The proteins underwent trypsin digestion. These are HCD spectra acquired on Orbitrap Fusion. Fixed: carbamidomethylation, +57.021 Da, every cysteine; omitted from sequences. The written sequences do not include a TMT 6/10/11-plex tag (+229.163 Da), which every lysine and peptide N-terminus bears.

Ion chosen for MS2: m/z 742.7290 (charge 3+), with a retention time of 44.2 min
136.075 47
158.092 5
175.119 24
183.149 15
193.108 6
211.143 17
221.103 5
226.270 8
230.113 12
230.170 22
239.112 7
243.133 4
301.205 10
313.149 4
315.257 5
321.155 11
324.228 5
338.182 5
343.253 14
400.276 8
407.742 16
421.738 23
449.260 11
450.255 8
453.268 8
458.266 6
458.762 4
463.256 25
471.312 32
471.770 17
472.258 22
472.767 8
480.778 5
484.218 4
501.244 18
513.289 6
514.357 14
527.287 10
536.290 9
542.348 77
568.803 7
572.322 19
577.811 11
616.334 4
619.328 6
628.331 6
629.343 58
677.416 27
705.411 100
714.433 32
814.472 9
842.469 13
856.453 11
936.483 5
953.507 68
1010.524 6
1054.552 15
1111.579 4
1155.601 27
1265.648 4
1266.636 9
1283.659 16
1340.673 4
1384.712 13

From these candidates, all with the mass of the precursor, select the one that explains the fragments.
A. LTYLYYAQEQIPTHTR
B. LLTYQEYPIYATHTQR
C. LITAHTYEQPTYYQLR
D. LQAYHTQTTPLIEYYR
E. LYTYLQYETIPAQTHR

D, which is LQAYHTQTTPLIEYYR.

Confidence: 99%
Ions assigned:
- 136.08: immonium Y
- 158.09: y1-NH3
- 175.12: y1
- 183.15: int(PL-CO)
- 211.14: int(PL)
- 221.10: int(HT-H2O)
- 230.11: int(TQ)
- 230.17: cleaved tag
- 239.11: int(HT)
- 243.13: int(IE)
- 315.26: a1
- 321.16: y2-NH3
- 324.23: int(PLI)
- 338.18: y2
- 343.25: b1
- 421.74: b5 2+
- 453.27: int(PLIE)
- 463.26: b6-H2O 2+
- 471.31: b2
- 472.26: b6 2+
- 484.22: y3-NH3
- 501.24: y3
- 514.36: a3
- 527.29: b7-H2O 2+
- 536.29: b7 2+
- 542.35: b3
- 577.81: b8-H2O 2+
- 616.33: int(PLIEY)
- 628.33: b9-H2O 2+
- 677.42: a4
- 705.41: b4
- 814.47: a5
- 842.47: b5
- 856.45: y6
- 936.48: y7-NH3
- 953.51: y7
- 1054.55: y8
- 1155.60: y9
- 1265.65: y10-H2O
- 1266.64: y10-NH3
- 1283.66: y10
- 1384.71: y11